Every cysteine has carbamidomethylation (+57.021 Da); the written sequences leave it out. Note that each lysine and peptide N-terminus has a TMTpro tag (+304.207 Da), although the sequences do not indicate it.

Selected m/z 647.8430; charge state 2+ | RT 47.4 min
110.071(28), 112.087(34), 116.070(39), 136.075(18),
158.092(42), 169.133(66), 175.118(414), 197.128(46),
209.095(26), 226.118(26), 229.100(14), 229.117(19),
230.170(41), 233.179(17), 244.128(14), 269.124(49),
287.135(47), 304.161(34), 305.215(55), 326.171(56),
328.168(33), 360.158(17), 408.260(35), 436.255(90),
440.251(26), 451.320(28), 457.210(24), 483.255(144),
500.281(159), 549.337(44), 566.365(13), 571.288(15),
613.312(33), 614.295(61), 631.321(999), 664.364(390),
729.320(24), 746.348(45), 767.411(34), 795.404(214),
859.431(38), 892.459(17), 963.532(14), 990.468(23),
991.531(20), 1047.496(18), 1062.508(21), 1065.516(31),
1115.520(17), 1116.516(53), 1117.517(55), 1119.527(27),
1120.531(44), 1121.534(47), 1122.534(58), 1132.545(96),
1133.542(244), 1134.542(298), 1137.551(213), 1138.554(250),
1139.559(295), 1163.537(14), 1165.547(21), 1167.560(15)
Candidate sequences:
1) MIDMPVER, probability 0.99
Mods: only the fixed ones
Chemical formula: C49[13C]7H96N12[15N]2O16S2
Intensity explained: 60%
Cleavages seen: 7 of 7
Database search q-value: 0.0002
From protein: RNA-binding protein with serine-rich domain 1 (RNPS1, Q15287)
Location: 189-196
Protein's organism: Homo sapiens
Measured neutral mass: 1293.671 Da
Fragment matches:
110.071(28) [unknown], 112.087(34) [imm(R-NH3)], 116.070(39) [unknown], 136.075(18) [unknown],
158.092(42) [y1-NH3], 169.133(66) [internal-PV-CO], 175.118(414) [y1], 197.128(46) [internal-PV],
209.095(26) [unknown], 226.118(26) [unknown], 229.100(14) [internal-MP], 229.117(19) [internal-ID],
230.170(41) [unknown], 233.179(17) [unknown], 244.128(14) [unknown], 269.124(49) [unknown],
287.135(47) [y2-NH3], 304.161(34) [y2], 305.215(55) [whole tag], 326.171(56) [internal-PVE],
328.168(33) [internal-MPV], 360.158(17) [internal-IDM], 408.260(35) [a1], 436.255(90) [b1],
440.251(26) [unknown], 451.320(28) [unknown], 457.210(24) [internal-IDMP], 483.255(144) [y4-NH3],
500.281(159) [y4], 549.337(44) [b2], 566.365(13) [unknown], 571.288(15) [unknown],
613.312(33) [y5-H2O], 614.295(61) [y5-NH3], 631.321(999) [y5], 664.364(390) [b3],
729.320(24) [y6-NH3], 746.348(45) [y6], 767.411(34) [a4], 795.404(214) [b4],
859.431(38) [y7], 892.459(17) [b5], 963.532(14) [a6], 990.468(23) [unknown],
991.531(20) [b6], 1047.496(18) [unknown], 1062.508(21) [unknown], 1065.516(31) [unknown],
1115.520(17) [unknown], 1116.516(53) [unknown], 1117.517(55) [unknown], 1119.527(27) [unknown],
1120.531(44) [unknown], 1121.534(47) [unknown], 1122.534(58) [unknown], 1132.545(96) [unknown],
1133.542(244) [unknown], 1134.542(298) [unknown], 1137.551(213) [unknown], 1138.554(250) [unknown],
1139.559(295) [unknown], 1163.537(14) [unknown], 1165.547(21) [unknown], 1167.560(15) [unknown]

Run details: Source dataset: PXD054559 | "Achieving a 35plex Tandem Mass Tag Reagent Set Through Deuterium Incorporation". Sample species: Homo sapiens. Experimental condition: material: cells. Proteolysis was carried out with trypsin. The fragmentation method was HCD.